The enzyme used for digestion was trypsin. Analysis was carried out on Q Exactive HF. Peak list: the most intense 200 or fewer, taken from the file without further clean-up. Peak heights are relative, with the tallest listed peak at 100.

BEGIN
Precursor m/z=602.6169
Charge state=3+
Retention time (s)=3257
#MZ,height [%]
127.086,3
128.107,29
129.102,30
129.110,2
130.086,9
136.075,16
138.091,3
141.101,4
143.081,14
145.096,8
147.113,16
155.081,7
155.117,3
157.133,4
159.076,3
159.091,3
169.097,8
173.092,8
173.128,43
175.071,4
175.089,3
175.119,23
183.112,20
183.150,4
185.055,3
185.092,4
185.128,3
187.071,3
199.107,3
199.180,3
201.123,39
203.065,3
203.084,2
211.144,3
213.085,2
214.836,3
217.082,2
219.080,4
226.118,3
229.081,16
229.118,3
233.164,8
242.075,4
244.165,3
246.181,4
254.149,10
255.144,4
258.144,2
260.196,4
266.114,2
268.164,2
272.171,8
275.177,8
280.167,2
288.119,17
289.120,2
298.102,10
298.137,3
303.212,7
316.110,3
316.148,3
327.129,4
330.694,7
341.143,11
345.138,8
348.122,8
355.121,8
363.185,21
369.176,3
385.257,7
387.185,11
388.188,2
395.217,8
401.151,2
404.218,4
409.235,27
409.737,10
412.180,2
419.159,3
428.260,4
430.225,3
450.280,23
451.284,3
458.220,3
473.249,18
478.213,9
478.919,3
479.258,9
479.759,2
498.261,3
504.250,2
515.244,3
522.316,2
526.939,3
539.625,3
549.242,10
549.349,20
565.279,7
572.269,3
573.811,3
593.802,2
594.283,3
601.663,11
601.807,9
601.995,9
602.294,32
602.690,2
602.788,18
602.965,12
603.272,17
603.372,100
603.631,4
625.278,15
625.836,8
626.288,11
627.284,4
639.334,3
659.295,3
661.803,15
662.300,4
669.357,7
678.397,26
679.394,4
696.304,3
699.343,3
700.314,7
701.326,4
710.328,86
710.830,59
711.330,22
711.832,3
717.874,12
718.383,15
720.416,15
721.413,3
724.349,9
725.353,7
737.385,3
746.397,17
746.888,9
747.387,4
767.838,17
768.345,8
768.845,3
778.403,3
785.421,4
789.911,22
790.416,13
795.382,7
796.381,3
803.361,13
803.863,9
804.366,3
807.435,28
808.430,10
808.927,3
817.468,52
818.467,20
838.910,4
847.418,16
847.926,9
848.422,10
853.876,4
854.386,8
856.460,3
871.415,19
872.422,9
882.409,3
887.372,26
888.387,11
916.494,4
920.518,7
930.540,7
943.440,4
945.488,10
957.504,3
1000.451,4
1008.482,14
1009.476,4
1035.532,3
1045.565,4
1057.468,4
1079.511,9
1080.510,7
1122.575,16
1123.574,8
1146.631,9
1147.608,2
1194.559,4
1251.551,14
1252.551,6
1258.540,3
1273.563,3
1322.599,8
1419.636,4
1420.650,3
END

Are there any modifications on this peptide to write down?
Nope.

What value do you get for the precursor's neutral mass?
1804.829 Da, where the mass equals 3 times (m/z − 1.00728).

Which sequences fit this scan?
VTADPAGDAHFVFDSEK
Conf.: confident

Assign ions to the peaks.
710.328 = y13(2+); 710.830 = y13(2+) isotope; 173.128 = a2; 201.123 = b2; 129.102 = y1-H2O; 711.330 = y13(2+) 2nd isotope; 363.185 = y3; 183.112 = b2-H2O; 871.415 = y7; 288.119 = int TAD; 767.838 = y14(2+); 147.113 = y1; 661.803 = y12(2+); 625.278 = y5; 1251.551 = y11; 1008.482 = y8; 803.361 = y15(2+); 626.288 = y5 isotope; 341.143 = int DPAG; 387.185 = b4; 254.149 = b3-H2O; 549.242 = int PAGDAH; 130.086 = y1-NH3; 724.349 = y6; 478.213 = y4; 1079.511 = y9; 872.422 = y7 isotope; 803.863 = y15(2+) isotope; 173.092 = y3-H2O(2+); 768.345 = y14(2+) isotope; 854.386 = y7-NH3; 1322.599 = y12; 725.353 = y6 isotope; 1080.510 = y9 isotope; 1252.551 = y11 isotope; 853.876 = y16(2+); 1419.636 = y13; 662.300 = y12(2+) isotope; 711.832 = y13(2+) 3rd isotope; 226.118 = int PAG; 244.165 = a3; 804.366 = y15(2+) 2nd isotope; 1420.650 = y13 isotope; 594.283 = b7-H2O; 369.176 = b4-H2O; 768.845 = y14(2+) 2nd isotope; 258.144 = y2-H2O; 412.180 = int PAGDA; 388.188 = b4 isotope; 289.120 = int TAD isotope

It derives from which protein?
WH2 domain-containing protein (A0A7M7QWE1), residues 239 to 255 (not unique: other genes encoding it, 9).